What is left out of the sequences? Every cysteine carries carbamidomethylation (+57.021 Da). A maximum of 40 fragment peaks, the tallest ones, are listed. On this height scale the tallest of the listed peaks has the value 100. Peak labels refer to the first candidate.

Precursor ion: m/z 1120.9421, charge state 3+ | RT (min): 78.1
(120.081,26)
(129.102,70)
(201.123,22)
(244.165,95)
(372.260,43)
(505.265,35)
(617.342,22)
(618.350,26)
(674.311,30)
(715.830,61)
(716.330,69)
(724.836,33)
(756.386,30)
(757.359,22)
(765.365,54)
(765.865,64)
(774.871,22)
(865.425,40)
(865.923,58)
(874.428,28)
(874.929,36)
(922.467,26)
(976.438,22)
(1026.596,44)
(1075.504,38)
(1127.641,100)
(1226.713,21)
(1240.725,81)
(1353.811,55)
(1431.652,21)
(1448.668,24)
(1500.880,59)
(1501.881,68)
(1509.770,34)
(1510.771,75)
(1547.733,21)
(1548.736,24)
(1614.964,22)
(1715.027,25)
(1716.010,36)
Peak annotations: imm(F) at 120.08, y1-H2O at 129.10, int. TV at 201.12, y2 at 244.17, y3 at 372.26, b5 at 617.34, b12 2+ at 674.31, b13-H2O 2+ at 715.83, b13-NH3 2+ at 716.33, b13 2+ at 724.84, b14-H2O 2+ at 765.37, b14-H2O 2+ M+1 at 765.87, b16-H2O 2+ at 865.43, b16-NH3 2+ at 865.92, b16 2+ at 874.43, b16 2+ M+1 at 874.93, y9 at 1026.60, y10 at 1127.64, y11 at 1240.73, y12 at 1353.81, b13 at 1448.67, y13 at 1500.88, y13 M+1 at 1501.88, b14 at 1547.73, b14 M+1 at 1548.74
Potential peptides: {"KNNFLDENVSDATVVTLFLLTNANELLKPK": "fairly high, 90%"}
Mass error: +2.0 ppm; Intensity explained: 73%

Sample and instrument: The sample: organism: Metallosphaera javensis and Candidatus Micrarchaeota ARM-1; material: whole cells; treatment: co-culture with symbiont ARM-1. Digestion enzyme: trypsin. Fragmentation was carried out by HCD, with Orbitrap Exploris 480 as the instrument.